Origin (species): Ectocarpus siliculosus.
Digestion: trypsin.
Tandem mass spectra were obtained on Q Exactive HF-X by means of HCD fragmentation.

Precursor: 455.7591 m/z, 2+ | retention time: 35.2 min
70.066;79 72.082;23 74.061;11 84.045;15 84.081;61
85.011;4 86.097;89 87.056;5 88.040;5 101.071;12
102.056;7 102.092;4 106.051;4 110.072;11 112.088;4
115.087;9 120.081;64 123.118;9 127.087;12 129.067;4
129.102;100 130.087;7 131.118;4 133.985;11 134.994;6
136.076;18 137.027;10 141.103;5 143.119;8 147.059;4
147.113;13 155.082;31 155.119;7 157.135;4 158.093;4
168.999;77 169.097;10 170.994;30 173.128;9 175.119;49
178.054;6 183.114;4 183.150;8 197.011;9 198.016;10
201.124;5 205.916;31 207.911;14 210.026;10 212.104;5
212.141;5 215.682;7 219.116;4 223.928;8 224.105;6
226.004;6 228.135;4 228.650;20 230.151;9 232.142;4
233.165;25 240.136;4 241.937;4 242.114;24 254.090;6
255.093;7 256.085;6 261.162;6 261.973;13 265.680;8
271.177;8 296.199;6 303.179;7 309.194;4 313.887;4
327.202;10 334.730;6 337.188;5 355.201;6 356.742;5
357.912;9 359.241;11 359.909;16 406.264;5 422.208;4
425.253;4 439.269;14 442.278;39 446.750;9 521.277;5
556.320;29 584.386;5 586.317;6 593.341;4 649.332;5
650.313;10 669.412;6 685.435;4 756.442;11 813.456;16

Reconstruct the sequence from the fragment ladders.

Neutral mass 909.504 Da (precursor m/z 455.7591, 2+).

From a start of water plus a proton (19.018), the y ions read from the C-terminal end:
y1 175.119: +156.101 = R
y2 232.142: +57.023 = G
y4 442.278: +210.136 = a gap that may be L/I + P (this step gives no order)
y5 556.320: +114.042 = N
y6 669.412: +113.092 = L/I
y7 756.442: +87.030 = S
y8 813.456: +57.014 = G
From the last y ion up to MH+: 97.05 = P

b ions in order from the N-terminus, measured from a proton (1.007):
b2 155.082: +154.075 = a gap that may be G + P (this step gives no order)
b3 242.114: +87.032 = S
b4 355.201: +113.087 = L/I

The steps fix PGSLN{210.136}GR, where a mass stands for residues that they leave open. Each L may be isoleucine.

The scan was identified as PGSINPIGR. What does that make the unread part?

PI weighs 210.137, for the gap of 210.136.
Total: 909.503 Da calculated, 909.504 Da from the precursor.

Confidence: confident, 99%
Peak annotations: {"175.119": "y1", "232.142": "y2", "442.278": "y4", "556.320": "y5", "669.412": "y6", "756.442": "y7", "813.456": "y8", "155.082": "b2", "242.114": "b3", "355.201": "b4", "158.093": "y1-17", "425.253": "y4-17", "224.105": "b3-18", "337.188": "b4-18", "127.087": "a2", "327.202": "a4", "446.750": "parent-18^2+", "70.066": "imm(P)", "86.097": "imm(L/I)", "87.056": "imm(N)", "112.088": "imm(R-17)"}